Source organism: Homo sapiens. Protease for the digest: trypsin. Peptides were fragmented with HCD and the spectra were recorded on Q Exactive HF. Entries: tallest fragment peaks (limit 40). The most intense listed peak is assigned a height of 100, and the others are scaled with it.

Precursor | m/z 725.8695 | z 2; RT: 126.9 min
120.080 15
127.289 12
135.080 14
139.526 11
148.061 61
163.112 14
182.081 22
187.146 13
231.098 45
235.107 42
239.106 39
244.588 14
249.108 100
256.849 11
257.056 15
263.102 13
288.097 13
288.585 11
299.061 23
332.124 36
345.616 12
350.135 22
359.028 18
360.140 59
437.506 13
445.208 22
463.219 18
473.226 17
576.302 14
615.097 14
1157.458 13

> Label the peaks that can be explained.
120.080 (immonium F); 148.061 (y(1)); 231.098 (y(2)-H2O); 235.107 (a(2)); 249.108 (y(2)); 263.102 (b(2)); 332.124 (b(3)-H2O); 350.135 (b(3)); 445.208 (b(4)-H2O); 463.219 (b(4)); 576.302 (b(5))

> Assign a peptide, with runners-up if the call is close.
DFSLILDDVAITE
ID confidence: 0.99